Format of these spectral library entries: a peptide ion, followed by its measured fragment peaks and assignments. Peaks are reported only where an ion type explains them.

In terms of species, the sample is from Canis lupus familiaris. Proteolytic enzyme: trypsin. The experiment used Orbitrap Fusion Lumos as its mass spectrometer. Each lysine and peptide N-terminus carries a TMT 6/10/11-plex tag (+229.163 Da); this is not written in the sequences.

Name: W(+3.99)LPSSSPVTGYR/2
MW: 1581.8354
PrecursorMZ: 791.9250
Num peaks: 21
136.076 5 Imm-Y
158.092 5 y1-17
175.119 15 y1
230.170 41 intact tag
420.245 100 b1
479.225 10 y4-17
505.333 20 a2
533.328 37 b2
675.347 6 y6-17
692.372 7 y6
779.404 4 y7
804.444 5 b5
863.484 5 a6
866.438 5 y8
891.477 12 b6
953.469 8 y9
1032.511 8 y10-18
1033.495 9 y10-17
1050.522 96 y10
1087.597 5 b8
1163.604 27 y11
Match confidence: 90%

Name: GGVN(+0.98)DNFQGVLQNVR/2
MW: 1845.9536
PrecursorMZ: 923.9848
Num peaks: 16
175.119 37 y1
230.170 71 intact tag
274.187 17 y2
287.194 20 b1
344.213 36 b2
415.288 21 a3
443.284 19 b3
558.310 59 b4
673.336 100 b5
787.380 49 b6
1062.507 24 b8
1119.528 70 b9
1174.630 95 y10
1218.592 38 b10
1289.660 79 y11
1331.680 25 b11
Match confidence: 99%

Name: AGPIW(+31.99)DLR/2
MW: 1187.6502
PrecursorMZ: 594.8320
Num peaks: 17
158.092 5 y1-17
175.119 22 y1
230.170 35 intact tag
271.176 8 y2-17
273.212 8 a1
288.203 100 y2
301.207 12 b1
334.103 3 W(+31.99)D internal
358.228 12 b2
540.371 8 a4
544.240 4 PIW(+31.99)D internal
568.366 17 b4
604.273 14 y4-17
786.439 6 b5
831.437 3 y6
888.458 12 y7
901.462 60 b6
Match confidence: 90%